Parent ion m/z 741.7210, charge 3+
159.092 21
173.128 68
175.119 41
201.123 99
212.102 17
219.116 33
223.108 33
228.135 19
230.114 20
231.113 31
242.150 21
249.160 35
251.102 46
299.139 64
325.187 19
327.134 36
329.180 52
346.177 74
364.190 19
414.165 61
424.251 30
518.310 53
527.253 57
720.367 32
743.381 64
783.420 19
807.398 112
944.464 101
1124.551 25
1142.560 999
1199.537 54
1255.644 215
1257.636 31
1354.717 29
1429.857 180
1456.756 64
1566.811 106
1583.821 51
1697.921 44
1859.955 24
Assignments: 1142.560 is y10, 1255.644 is y11, 807.398 is y7, 1566.811 is y14-NH3, 944.464 is y8, 201.123 is b2, 346.177 is b3-H2O, 173.128 is a2, 743.381 is b13-H2O^2, 299.139 is int YY-CO, 414.165 is int SYY, 527.253 is b4, 518.310 is y4, 329.180 is int QTV, 1583.821 is y14, 251.102 is int SY, 175.119 is y1, 327.134 is int YY, 223.108 is int SY-CO, 720.367 is y6, 1354.717 is y12, 1124.551 is y10-H2O, 1859.955 is y16, 242.150 is int LQ, 230.114 is int QT, 783.420 is y14-H2O^2, 364.190 is b3, 212.102 is int QT-H2O
Candidate peptides:
1) ISYYLQTVIPTHSSDMLVR: confident
Mods: none; Formula: C100H159N25O30S; Calculated mass: 2222.1405 Da; Precursor error: +0.3 ppm; Share of listed intensity explained: 82%; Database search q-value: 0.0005; Species: Nematostella vectensis; Measured neutral mass: 2222.141 Da

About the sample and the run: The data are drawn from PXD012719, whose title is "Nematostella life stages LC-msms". The sample derives from Nematostella vectensis. Proteins were subjected to digestion with trypsin. The mass spectrometer used for acquisition was Q Exactive. Fragment m/z values are singly charged equivalents where a charge could be assigned, and as recorded otherwise.